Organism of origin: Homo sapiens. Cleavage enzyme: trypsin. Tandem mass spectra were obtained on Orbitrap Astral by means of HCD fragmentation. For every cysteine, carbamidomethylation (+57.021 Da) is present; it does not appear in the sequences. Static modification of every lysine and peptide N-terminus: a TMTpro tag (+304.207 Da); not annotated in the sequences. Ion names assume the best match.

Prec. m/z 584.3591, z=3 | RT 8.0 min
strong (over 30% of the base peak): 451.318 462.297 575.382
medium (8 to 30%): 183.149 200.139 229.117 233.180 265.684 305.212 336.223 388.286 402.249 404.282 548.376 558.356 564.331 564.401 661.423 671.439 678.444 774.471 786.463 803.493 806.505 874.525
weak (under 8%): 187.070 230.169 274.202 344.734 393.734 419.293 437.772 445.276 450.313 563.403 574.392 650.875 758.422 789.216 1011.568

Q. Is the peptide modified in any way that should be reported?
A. Yes, the peptide is modified: citrullination on R1.

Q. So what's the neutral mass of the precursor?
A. 1750.055 Da = 3 × (m/z − 1.00728).

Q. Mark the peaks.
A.
451.318,y(1)
564.401,y(2)
678.444,y(3)
806.505,y(5)
462.297,b(1)
575.382,b(2)
344.734,b(3)^2
803.493,b(4)
402.249,b(4)^2
874.525,b(5)
437.772,b(5)^2
650.875,b(10)^2
661.423,y(3)-NH3
558.356,b(2)-NH3
671.439,b(3)-NH3
336.223,b(3)-NH3^2
786.463,b(4)-NH3
393.734,b(4)-NH3^2
187.070,DA internal
229.117,LD internal
305.212,tag ion

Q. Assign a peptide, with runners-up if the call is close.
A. R[Deamidated]ILDAAGANLK (prob. 90%)

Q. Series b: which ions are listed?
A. b1, b2, b3, b4, b5 and b10.

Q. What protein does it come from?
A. Glyoxylate reductase/hydroxypyruvate reductase (GRHPR, Q9UBQ7), residues 66 to 76.

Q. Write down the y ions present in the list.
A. y1, y2, y3 and y5.